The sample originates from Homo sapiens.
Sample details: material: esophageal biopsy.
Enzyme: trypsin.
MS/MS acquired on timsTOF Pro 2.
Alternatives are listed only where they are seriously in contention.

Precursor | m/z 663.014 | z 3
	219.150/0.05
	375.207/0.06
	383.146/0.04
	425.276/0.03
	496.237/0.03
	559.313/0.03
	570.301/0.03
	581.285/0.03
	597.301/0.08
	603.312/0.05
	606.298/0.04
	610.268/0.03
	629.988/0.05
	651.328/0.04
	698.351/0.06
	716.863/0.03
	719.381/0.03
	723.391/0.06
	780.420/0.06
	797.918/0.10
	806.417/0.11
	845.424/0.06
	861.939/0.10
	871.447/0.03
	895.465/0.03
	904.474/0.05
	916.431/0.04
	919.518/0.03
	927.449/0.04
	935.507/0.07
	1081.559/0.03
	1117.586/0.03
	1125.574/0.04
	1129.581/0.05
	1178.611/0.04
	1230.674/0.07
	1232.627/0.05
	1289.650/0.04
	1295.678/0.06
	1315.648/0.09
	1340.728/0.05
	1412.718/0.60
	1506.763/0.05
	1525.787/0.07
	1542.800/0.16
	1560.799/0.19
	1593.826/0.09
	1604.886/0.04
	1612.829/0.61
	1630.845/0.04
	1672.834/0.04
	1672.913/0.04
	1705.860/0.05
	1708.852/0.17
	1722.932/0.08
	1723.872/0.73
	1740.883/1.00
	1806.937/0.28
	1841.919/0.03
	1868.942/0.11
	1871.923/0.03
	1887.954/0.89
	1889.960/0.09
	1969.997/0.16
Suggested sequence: VFQSLPHENKPLTLSNY, probability 0.98
Modifications: none | Calculated mass: 1986.0211 Da | Explained intensity: 62% | Cleavages seen: 10 of 16 | From protein: Cystatin-B (CSTB, P04080) | Residues: 69-85 | Organism: Homo sapiens
Ion assignments:
  496.237 y4
  935.507 y8
  1178.611 y10
  1315.648 y11
  1412.718 y12
  1525.787 y13
  1612.829 y14
  1740.883 y15
  1887.954 y16
  629.988 y16+++
  375.207 b3
  1604.886 b14
  581.285 y10-NH3++
  698.351 y12-NH3++
  797.918 y14-H2O++
  1723.872 y15-NH3
  861.939 y15-H2O++
  219.150 a2
  425.276 internal PLTL
  606.298 internal PHENK